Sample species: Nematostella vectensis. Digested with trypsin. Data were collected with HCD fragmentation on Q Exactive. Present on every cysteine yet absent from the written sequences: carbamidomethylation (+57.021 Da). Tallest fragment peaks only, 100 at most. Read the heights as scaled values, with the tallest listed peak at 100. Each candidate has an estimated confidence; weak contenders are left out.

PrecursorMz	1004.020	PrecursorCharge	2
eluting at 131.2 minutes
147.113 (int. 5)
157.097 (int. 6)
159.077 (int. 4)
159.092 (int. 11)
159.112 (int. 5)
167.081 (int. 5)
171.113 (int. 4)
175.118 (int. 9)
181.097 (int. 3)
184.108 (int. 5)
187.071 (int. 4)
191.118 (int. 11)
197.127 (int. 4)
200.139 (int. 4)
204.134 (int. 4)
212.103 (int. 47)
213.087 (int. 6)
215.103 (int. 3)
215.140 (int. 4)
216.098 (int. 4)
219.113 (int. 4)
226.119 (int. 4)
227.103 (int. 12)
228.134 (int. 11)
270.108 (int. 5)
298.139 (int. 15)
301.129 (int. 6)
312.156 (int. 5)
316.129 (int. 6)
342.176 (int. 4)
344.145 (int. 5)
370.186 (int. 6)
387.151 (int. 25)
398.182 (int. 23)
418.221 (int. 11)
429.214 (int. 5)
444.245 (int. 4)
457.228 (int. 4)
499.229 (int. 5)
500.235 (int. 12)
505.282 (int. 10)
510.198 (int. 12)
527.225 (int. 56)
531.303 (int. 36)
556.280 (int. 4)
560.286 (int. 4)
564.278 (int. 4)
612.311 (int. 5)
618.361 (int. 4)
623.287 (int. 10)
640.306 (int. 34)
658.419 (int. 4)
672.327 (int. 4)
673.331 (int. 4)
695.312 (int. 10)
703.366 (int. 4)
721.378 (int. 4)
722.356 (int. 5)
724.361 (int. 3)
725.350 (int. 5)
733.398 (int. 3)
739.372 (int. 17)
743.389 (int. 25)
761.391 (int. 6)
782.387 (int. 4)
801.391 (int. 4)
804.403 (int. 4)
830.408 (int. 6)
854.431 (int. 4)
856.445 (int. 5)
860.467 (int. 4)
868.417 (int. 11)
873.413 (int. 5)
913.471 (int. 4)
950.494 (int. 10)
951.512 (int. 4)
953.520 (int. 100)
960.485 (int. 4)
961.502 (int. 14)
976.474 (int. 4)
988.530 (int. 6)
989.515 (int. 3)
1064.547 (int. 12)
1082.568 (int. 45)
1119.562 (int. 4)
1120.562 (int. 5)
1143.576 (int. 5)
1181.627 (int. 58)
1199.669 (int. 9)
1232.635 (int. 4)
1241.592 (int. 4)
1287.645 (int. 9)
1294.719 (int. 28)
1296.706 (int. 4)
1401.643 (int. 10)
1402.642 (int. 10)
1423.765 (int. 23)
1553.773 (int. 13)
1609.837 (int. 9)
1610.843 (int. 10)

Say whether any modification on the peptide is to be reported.
No reportable modification.

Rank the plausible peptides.
SVPNWEIVEPLPDIGWR - 0.99

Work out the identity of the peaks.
{"y1 +R": 175.118, "y3 +GW": 418.221, "y4 +I": 531.303, "y6 +PD": 743.389, "y8 +PL": 953.520, "y9 +E": 1082.568, "y10 +V": 1181.627, "y11 +I": 1294.719, "y12 +E": 1423.765, "y13 +W": 1609.837, "y9-H2O": 1064.547, "y12-H2O²⁺": 703.366, "y16-H2O²⁺": 951.512, "b6-H2O": 695.312, "a2": 159.112, "internal-PNW": 398.182, "internal-WEI": 429.214, "internal-PNWE": 527.225, "internal-PNWEI": 640.306, "W immonium": 159.092, "y13 isotope": 1610.843}

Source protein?
PX domain-containing protein kinase-like protein (NEMVEDRAFT_v1g228135, A7RJF7), residues 138 to 154.

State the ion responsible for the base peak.
m/z 953.520 is assigned as y8, that is, the last 8 residues (PLPDIGWR), charge 1+.

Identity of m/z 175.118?
The ion y1 gives the peak at m/z 175.118; it corresponds to the last residue (R), charge 1+.

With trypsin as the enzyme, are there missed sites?
No site was missed.